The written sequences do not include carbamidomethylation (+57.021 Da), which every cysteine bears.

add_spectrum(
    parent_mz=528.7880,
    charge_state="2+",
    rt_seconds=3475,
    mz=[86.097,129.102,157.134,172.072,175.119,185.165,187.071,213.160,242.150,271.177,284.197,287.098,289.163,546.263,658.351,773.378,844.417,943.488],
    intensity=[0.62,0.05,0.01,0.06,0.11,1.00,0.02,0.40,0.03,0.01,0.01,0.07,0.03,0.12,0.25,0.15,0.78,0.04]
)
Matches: {"LVADEPVSAR": "99%"}
Mods: none
Chemical formula: C45H77N13O16
Intensity explained: 90%
Bond coverage: 5 of 9
Protein: Cell division protein FtsQ (ftsQ, Q88N73)
Observed mass: 1055.561 Da
Order taken from the database: E5-A9
Annotated peaks:
185.165 a2
844.417 y8
86.097 imm L/I
213.160 b2
658.351 y6
773.378 y7
175.119 y1
943.488 y9
187.071 int(AD)
284.197 b3

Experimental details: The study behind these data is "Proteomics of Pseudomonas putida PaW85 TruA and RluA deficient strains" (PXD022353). organism=Pseudomonas putida KT2440. Recorded for this sample: strain: PaW85 (KT2440 isogenic); material: whole cells; genotype: rluA deletion; medium: M9 glucose + casamino acids; time: mid-log phase. Enzyme: trypsin. The mass spectrometer was LTQ Orbitrap XL.